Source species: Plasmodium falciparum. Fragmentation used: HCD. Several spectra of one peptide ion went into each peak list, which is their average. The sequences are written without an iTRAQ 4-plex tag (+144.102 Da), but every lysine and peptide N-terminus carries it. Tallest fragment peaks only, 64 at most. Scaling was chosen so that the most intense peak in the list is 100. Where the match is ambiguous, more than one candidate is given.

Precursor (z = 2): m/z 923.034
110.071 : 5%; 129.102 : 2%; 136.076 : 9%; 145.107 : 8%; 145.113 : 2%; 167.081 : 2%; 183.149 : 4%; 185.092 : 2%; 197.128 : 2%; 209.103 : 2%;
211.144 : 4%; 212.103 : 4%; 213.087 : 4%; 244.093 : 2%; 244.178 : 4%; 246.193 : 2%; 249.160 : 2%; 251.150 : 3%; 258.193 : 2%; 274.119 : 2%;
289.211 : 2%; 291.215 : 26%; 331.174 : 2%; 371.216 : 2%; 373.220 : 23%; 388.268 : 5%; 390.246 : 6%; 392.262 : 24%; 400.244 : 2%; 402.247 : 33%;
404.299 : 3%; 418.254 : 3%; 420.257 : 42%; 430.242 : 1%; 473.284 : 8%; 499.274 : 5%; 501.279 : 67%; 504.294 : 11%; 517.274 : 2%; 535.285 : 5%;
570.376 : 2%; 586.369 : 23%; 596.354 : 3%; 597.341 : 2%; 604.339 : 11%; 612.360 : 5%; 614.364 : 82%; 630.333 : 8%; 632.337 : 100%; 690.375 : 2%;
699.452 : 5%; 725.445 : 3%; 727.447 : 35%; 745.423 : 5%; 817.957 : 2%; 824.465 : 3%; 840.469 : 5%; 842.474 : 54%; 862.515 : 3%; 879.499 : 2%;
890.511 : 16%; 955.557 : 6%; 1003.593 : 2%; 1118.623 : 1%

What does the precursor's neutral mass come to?
M = (m/z − 1.00728) × 2 = 1844.053 Da.

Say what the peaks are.
- y1, 291.22
- y2, 420.26
- y3, 535.29
- y4, 632.34
- y5, 745.42
- y6, 842.47
- y7, 955.56
- y8, 1118.62
- b1, 258.19
- b2, 373.22
- b3, 501.28
- b4, 614.36
- b5, 727.45
- b6, 890.51
- b7, 1003.59
- y2-H2O, 402.25
- y3-H2O, 517.27
- y6-H2O, 824.47
- b4-H2O, 596.35
- b4-NH3, 597.34
- a3, 473.28
- a4, 586.37
- a5, 699.45
- a6, 862.52
- internal IP-CO, 183.15
- internal PD-CO, 185.09
- internal IP, 211.14
- internal PD, 213.09
- internal DQ, 244.09
- immonium Y, 136.08
- intact tag, 145.11

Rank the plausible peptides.
LDQLIYIPLPDEK
Confidence in the match: 0.99

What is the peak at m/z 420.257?
m/z 420.257 is identified as y2, representing the last 2 residues (EK), charge 1+.

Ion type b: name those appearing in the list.
b1, b2, b3, b4, b5, b6 and b7.

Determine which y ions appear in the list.
y1, y2, y3, y4, y5, y6, y7 and y8.